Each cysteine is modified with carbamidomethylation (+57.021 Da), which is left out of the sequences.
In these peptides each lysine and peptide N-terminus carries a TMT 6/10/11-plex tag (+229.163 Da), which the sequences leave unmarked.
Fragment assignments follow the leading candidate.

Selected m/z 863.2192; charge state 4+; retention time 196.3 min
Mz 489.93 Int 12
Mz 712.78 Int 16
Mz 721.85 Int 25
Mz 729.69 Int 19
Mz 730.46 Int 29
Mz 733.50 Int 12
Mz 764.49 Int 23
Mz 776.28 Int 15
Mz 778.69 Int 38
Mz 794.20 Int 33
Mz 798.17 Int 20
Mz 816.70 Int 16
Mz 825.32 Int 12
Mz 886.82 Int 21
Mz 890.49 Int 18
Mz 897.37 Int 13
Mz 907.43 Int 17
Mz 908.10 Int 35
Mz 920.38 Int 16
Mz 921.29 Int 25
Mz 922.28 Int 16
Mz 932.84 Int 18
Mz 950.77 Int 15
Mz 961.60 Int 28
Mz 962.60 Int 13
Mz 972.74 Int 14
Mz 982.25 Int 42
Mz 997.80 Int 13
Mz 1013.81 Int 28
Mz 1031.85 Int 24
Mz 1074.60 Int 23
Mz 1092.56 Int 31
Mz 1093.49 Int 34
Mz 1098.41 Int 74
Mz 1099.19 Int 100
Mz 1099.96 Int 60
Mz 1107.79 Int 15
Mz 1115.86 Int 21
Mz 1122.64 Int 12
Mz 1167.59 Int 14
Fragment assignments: 733.50 y2, 489.93 y4++, 1107.79 y5, 897.37 y13++, 932.84 y14++, 950.77 y22+++, 730.46 b4, 729.69 b10++, 794.20 b11++, 886.82 b14++, 972.74 b16++, 1115.86 b19++, 961.60 y4-NH3, 962.60 y4-NH3 13C
Proposed peptide: ELEEISERLEEAGGATSAQIEMNKK (99%)
Monoisotopic mass: 3448.8328 Da
Error: +4.3 ppm
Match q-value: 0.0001
Observed mass: 3448.848 Da

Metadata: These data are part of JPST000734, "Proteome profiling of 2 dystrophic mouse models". The specimen is from Mus musculus. The sample: strain: C57BL/6 background; material: tibialis anterior muscle; health: mixed: healthy and Duchenne muscular dystrophy models; time: 16 weeks of age; multiplexed genotypes: wild type, mdx, mdx52 (3 mice each). Digestion was done with trypsin. Spectra were acquired by CID fragmentation; the instrument was Q Exactive. The fragment scans are low resolution (about ±0.5 m/z).